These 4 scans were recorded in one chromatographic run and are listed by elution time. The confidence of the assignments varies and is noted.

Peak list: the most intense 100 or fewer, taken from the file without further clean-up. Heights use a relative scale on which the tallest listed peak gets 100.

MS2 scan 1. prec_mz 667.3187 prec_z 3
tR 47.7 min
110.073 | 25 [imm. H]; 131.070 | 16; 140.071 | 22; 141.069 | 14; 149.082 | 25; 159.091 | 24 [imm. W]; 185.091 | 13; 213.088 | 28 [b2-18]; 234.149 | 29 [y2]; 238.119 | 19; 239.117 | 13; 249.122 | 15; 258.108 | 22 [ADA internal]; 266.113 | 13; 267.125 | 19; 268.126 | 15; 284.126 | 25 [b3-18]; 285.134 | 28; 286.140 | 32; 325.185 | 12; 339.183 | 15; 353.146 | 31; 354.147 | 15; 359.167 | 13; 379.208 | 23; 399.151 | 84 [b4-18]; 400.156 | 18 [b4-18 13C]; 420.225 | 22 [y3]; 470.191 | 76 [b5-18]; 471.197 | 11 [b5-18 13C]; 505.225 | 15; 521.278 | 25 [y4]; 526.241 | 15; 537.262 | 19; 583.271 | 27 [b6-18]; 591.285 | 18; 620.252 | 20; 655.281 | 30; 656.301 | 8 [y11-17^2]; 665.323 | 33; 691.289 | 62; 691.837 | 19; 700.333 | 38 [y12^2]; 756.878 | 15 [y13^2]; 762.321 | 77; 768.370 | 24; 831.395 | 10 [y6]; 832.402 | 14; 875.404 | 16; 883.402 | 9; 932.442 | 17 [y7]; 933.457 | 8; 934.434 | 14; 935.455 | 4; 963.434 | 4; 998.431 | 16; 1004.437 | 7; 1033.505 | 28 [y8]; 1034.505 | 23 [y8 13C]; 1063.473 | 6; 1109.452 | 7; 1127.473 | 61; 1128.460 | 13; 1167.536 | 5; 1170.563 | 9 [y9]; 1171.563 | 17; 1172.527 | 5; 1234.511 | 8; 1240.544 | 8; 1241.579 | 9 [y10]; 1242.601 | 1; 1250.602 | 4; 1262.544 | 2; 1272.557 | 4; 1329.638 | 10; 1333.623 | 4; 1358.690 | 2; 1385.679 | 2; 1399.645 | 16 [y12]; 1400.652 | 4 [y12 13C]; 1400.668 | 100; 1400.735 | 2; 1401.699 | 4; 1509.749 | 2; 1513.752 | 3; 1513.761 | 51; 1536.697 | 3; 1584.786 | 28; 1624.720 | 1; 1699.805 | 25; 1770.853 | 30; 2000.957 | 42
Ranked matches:
- ETADAIASAHTTFYTWSK (99%)

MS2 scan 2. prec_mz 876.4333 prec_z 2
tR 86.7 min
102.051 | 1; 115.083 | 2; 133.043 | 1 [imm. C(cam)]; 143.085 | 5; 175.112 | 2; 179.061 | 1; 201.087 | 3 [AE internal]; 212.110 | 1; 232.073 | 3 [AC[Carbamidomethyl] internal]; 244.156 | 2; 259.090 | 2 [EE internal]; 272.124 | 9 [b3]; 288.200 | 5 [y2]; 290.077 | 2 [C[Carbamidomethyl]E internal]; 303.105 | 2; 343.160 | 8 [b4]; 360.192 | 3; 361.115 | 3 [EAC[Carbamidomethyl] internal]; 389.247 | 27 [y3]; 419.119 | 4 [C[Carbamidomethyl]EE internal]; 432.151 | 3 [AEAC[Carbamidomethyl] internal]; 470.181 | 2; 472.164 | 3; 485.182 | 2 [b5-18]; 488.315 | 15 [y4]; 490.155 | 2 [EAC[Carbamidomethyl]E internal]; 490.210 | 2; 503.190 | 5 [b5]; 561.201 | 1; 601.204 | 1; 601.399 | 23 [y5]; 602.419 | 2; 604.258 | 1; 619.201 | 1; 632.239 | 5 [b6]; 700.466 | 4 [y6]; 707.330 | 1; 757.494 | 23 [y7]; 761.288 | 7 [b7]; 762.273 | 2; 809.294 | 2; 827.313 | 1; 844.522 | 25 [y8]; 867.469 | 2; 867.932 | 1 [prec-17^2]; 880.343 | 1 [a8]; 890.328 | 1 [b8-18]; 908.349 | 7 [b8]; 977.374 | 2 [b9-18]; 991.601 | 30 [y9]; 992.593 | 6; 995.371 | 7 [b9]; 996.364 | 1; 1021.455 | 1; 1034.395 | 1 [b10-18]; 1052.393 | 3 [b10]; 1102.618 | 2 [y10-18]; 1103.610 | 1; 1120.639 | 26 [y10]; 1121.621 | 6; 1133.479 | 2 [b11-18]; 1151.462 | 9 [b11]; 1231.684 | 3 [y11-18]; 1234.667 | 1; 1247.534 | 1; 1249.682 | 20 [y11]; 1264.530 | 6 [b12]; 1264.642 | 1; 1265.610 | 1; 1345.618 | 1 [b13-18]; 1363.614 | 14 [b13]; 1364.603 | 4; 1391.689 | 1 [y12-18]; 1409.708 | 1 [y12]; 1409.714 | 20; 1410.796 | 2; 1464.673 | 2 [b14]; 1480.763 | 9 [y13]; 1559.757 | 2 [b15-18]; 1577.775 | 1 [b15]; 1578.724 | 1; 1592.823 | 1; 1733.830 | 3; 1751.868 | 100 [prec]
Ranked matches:
- AAEAC[Carbamidomethyl]EEFSGVLVTLR (99%)

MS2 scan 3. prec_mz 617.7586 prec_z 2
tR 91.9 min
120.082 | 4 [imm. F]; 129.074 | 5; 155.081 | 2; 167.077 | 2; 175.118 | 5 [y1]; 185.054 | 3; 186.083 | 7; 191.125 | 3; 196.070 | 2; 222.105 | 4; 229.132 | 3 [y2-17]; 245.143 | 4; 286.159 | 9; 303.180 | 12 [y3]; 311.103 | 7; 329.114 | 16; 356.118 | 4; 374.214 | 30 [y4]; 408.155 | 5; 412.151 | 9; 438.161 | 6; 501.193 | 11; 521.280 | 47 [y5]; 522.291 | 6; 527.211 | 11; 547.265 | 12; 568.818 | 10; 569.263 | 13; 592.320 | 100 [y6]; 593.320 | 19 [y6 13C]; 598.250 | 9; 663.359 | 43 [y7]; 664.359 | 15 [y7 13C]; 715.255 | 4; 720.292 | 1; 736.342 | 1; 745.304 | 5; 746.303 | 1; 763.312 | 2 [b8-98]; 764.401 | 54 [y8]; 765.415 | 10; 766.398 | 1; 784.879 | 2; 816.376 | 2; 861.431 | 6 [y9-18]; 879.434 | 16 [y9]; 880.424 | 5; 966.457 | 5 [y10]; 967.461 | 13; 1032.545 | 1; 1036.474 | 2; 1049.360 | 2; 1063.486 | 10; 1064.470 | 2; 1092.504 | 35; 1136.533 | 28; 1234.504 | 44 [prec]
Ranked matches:
- TS[Phospho]SDTAAFAGAR (50%)
- T[Phospho]SSDTAAFAGAR (50%)

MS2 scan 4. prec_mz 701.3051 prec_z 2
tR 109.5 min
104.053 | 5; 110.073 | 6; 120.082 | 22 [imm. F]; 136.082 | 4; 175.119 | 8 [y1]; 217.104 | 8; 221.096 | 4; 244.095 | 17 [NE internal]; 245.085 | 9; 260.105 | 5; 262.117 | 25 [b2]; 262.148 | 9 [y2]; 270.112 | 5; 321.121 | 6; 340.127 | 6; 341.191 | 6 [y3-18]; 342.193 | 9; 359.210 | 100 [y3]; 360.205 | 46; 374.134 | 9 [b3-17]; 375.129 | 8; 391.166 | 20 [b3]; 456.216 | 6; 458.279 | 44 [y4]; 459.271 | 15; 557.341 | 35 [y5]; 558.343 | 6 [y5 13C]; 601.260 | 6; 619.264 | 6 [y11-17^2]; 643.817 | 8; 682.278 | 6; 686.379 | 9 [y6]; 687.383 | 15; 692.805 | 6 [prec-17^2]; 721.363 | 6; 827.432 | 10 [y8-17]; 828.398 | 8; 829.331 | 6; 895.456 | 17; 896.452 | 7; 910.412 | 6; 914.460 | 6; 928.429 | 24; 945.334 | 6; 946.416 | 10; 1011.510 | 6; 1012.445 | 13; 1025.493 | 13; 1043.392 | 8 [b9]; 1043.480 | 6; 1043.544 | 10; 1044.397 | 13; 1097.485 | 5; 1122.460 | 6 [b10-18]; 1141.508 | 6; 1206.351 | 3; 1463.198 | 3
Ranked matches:
- FNES[Phospho]SAEVVPSR (65%)
- FNESS[Phospho]AEVVPSR (35%)

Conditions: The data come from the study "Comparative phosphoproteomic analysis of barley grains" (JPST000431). The study asks how abscisic acid signalling through protein phosphorylation changes during after-ripening, when barley seed dormancy is lost. Phosphoproteomes of embryos from barley grains were compared. Digestion protease: trypsin. These spectra were measured on TripleTOF 5600.